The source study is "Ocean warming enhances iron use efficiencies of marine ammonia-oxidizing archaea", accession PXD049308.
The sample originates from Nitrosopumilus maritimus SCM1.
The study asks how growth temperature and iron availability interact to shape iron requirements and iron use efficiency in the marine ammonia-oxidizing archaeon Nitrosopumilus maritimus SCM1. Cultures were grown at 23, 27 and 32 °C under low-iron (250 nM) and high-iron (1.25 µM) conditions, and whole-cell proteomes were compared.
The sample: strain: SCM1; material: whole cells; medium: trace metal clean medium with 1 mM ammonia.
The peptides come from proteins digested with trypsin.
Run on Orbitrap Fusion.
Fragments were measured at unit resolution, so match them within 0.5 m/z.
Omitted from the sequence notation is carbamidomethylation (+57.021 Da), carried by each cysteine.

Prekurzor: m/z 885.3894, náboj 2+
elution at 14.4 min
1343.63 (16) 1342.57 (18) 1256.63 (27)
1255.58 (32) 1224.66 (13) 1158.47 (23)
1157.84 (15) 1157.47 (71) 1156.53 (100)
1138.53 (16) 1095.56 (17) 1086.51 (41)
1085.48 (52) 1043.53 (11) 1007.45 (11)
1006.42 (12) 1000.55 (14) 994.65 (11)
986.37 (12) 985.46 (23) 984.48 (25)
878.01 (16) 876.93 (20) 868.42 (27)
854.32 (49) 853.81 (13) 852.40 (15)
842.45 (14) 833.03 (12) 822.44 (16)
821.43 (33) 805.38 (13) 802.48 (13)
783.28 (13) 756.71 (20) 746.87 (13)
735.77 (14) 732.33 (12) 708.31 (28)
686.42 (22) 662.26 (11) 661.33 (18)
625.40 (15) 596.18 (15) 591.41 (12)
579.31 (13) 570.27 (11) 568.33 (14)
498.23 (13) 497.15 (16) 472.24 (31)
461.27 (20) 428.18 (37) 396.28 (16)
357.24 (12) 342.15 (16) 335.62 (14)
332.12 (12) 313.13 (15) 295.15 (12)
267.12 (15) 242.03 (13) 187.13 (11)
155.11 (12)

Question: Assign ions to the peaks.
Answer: 332.12 (y3+); 461.27 (y4+); 661.33 (y6+); 821.43 (y7+); 984.48 (y8+); 1085.48 (y9+); 1156.53 (y10+); 1255.58 (y11+); 1342.57 (y12+); 357.24 (b4+); 428.18 (b5+); 187.13 (y2-NH3+); 1138.53 (y10-H2O+); 242.03 (b3-H2O+); 497.15 (b6-H2O+); 822.44 (y7+ isotope); 1086.51 (y9+ isotope); 1157.47 (y10+ isotope); 1256.63 (y11+ isotope); 1343.63 (y12+ isotope)

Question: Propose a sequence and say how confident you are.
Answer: DSGPASVATYCAEEQGK
Estimated confidence: almost certain